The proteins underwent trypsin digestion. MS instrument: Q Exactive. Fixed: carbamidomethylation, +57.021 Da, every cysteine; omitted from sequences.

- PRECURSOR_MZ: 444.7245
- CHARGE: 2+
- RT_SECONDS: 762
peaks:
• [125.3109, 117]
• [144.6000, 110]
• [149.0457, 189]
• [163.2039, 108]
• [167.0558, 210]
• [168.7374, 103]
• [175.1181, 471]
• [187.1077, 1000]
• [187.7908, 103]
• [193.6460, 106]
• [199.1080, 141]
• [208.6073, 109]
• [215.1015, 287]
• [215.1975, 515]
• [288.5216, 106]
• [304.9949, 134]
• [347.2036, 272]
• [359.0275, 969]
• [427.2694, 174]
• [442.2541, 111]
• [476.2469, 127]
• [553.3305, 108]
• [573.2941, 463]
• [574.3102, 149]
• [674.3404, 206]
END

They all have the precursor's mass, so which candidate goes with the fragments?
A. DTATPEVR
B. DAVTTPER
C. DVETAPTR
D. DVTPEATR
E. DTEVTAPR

Candidate D, DVTPEATR.

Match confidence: 0.99
Peak identities:
mz,ion
187.1077,a2
175.1181,y1
573.2941,y5
215.1015,b2
347.2036,y3
674.3404,y6
199.1080,internal TP
476.2469,y4